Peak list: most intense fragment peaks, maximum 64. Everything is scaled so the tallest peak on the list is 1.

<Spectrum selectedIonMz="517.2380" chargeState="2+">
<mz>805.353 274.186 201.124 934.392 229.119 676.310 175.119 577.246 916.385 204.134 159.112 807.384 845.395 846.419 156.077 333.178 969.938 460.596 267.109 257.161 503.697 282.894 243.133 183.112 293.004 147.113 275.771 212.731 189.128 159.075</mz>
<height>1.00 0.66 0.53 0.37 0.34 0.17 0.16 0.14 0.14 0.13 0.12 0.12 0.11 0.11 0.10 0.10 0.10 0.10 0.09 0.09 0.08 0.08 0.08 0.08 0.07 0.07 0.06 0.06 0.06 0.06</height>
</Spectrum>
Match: VEEVDEEGK
Estimated confidence: 0.99
Alternatives: n/a
Formula: C42H68N10O20
Precursor error: +0.3 ppm
Bond coverage: 7 of 8
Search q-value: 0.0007
Protein's organism: Homo sapiens
Precursor neutral mass: 1032.461 Da
Cleavage: one end was not made by the enzyme
Order not fixed by the main ion series: D5-E6
Fragment annotation:
m/z 147.113: y1
m/z 201.124: a2
m/z 204.134: y2
m/z 229.119: b2
m/z 333.178: y3
m/z 577.246: y5
m/z 676.310: y6
m/z 805.353: y7
m/z 916.385: y8-H2O
m/z 934.392: y8

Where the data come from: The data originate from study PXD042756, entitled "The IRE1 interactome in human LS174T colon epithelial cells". The sample comes from Homo sapiens. The sample: strain: LS174T; material: colon epithelial cell line. Digestion was done with trypsin. Instrument used: Q Exactive. Fragments with a clear isotope pattern were recalculated as singly charged ions.